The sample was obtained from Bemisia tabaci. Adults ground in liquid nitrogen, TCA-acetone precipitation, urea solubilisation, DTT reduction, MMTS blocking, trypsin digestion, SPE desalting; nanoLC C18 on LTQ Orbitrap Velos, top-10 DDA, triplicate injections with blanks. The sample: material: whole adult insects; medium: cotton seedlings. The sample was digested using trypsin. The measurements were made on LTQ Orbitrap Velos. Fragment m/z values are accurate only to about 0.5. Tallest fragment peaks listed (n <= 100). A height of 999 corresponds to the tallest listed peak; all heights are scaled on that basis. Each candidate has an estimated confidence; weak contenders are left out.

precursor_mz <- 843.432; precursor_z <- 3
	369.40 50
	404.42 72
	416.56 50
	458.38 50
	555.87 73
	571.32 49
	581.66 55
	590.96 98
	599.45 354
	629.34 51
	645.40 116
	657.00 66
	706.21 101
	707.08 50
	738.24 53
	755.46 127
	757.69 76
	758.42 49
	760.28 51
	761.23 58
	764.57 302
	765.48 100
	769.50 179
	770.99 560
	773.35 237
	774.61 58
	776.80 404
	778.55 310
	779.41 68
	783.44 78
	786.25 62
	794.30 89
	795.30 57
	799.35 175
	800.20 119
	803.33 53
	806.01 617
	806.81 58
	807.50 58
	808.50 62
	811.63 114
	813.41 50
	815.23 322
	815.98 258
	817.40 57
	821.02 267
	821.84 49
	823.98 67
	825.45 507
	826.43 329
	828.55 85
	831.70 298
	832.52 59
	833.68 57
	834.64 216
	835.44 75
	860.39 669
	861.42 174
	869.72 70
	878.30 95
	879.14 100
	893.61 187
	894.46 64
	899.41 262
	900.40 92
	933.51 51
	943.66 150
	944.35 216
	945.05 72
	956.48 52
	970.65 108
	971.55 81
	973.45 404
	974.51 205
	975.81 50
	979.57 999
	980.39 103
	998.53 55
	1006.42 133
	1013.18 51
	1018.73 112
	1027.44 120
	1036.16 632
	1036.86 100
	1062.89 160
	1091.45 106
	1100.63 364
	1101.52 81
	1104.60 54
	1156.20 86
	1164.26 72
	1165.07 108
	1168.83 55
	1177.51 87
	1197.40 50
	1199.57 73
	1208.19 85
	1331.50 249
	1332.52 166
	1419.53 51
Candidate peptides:
1. LSQEIATRPGYDSHLSQQLTQR (99%)
Chemical formula: C107H174N34O37
Explained intensity: 54%
Bond coverage: 19 of 21
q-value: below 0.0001
Taxon: Bemisia tabaci
Order not fixed by the main ion series: P9-G10, T20-Q21
Peak identities:
y5: 645.40
y6: 773.35
y7: 860.39
y8: 973.45
y9(2+): 555.87
y10(2+): 599.45
y11(2+): 657.00
y12(2+): 738.24
y14(2+): 815.23
y15(2+): 893.61
y16(2+): 944.35
y17(2+): 979.57
y18(2+): 1036.16
y19(2+): 1100.63
y20(2+): 1165.07
y20(3+): 776.80
y21(2+): 1208.19
y21(3+): 806.01
b5: 571.32
b8: 899.41
b12: 1331.50
b14(2+): 778.55
b16(2+): 878.30
b18(2+): 1006.42
b19(2+): 1062.89
b21(2+): 1177.51
y8-NH3: 956.48
y19-H2O(2+): 1091.45
b14-H2O(2+): 769.50
y7+i: 861.42
b8+i: 900.40
y8+i: 974.51
b12+i: 1332.52